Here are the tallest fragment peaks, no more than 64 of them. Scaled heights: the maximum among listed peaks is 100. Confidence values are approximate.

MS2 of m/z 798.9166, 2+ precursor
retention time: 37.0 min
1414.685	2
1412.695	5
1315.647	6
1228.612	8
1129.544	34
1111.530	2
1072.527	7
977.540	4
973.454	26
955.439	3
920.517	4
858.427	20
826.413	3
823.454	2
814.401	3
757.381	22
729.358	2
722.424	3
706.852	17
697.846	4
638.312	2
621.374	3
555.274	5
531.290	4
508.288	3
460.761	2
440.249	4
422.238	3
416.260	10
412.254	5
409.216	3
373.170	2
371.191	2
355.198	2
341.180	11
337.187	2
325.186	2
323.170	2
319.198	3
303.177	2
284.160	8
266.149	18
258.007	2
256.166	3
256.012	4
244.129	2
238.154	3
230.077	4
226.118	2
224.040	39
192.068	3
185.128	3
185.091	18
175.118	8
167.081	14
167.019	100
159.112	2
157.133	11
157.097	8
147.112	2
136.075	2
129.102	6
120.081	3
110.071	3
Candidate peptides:
* AIPSVGVDTPEDLQR	high, 99%
Elemental formula: C68H113N19O25
Calculated mass: 1595.8155 Da
Order not shown by the fragments: A1-I2, P10-E11
Fragment ions:
- 1129.544: y10
- 973.454: y8
- 757.381: y6
- 858.427: y7
- 266.149: internal PSV-18
- 706.852: y13(2+)
- 341.180: internal PSVG
- 157.133: a2
- 416.260: y3
- 175.118: y1
- 1228.612: y11
- 284.160: internal PSV
- 1072.527: y9
- 1315.647: y12
- 1412.695: y13
- 555.274: internal PSVGVD
- 697.846: y13-18(2+)
- 531.290: y4
- 440.249: internal PSVGV
- 256.166: internal VGV
- 185.128: b2
- 955.439: y8-18
- 244.129: internal SVG
- 371.191: internal VGVD
- 1111.530: y10-18
- 373.170: internal GVDT
- 226.118: internal SVG-18
- 303.177: y2

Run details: Cleaved with trypsin. Instrument used: Q Exactive HF.